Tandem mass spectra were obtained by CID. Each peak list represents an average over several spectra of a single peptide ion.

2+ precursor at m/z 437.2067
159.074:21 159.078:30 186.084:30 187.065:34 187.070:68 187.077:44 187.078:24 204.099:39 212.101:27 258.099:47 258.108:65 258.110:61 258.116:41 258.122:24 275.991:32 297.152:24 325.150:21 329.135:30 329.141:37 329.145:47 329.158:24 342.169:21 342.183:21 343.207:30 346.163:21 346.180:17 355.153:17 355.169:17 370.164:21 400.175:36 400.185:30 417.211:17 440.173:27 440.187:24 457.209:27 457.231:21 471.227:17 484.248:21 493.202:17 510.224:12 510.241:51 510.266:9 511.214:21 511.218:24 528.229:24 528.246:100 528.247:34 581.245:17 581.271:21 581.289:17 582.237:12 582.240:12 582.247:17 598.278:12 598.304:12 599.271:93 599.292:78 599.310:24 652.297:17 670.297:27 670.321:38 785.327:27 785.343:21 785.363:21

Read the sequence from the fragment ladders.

The precursor appears at m/z 437.2067 with charge 2+; its neutral mass is 872.399 Da.

y series, read from the C-terminus, beginning at water plus a proton (19.018):
y2 204.099: +185.081 = tentatively A + N, or G + Q, order unknown
y4 346.180: +142.081 = a gap consistent with A + A
y5 417.211: +71.031 = A
From the final y ion to the full peptide (MH+): 456.20 = an open gap

Series: b; read from: N-terminus; start: a proton (1.007):
b 187.070: +186.063 = tentatively W, or A + D, or E + G, order unknown
b 258.108: +71.038 = A
b 329.145: +71.037 = A
b 457.209: +128.064 = Q
b 528.246: +71.037 = A
b 599.271: +71.025 = A
b 670.321: +71.050 = A
Taking water and the last b ion from MH+ leaves 185.07 = tentatively A + N, or G + Q, order unknown

What the steps support is (186.063 Da)AAQAAA(185.081 Da); they leave the rest open.

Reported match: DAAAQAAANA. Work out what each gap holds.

Gap 186.063 -> DA (186.064)
Gap 185.081 -> NA (185.080)
Total: 872.399 Da calculated, 872.399 Da from the precursor.

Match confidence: 99%
Identified fragments: {"159.078": "a(2)+", "186.084": "y(2)-H2O+", "187.070": "b(2)+", "204.099": "y(2)+", "258.108": "b(3)+", "329.145": "b(4)+", "342.183": "internal-AAAQ", "346.180": "y(4)+", "400.185": "y(5)-NH3+", "417.211": "y(5)+", "440.173": "b(5)-NH3+", "457.209": "b(5)+", "510.224": "b(6)-H2O+", "511.214": "b(6)-NH3+", "528.246": "b(6)+", "581.271": "b(7)-H2O+", "582.247": "b(7)-NH3+", "599.271": "b(7)+", "652.297": "b(8)-H2O+", "670.321": "b(8)+"}